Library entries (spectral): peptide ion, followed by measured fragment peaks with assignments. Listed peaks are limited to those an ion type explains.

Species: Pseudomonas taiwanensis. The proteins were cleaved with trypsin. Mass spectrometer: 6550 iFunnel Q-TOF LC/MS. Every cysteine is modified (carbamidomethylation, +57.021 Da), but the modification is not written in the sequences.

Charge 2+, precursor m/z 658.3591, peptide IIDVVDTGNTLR
72.080 77 immonium V
86.096 865 immonium L/I
175.116 55 y1
199.180 999 a2
215.104 98 int DV
227.175 511 b2
314.172 60 int DVV
328.187 93 int IDV
342.202 397 b3
389.249 61 y3
413.275 139 a4
429.227 96 y8-H2O++
438.232 60 y8++
441.271 278 b4
503.294 49 y4
512.345 32 a5
536.774 30 y10-NH3++
540.337 144 b5
560.317 75 y5
592.811 52 y11-H2O++
661.358 107 y6
776.390 429 y7
875.461 431 y8
974.528 135 y9
1089.553 509 y10
1202.632 39 y11
Conf.: 99%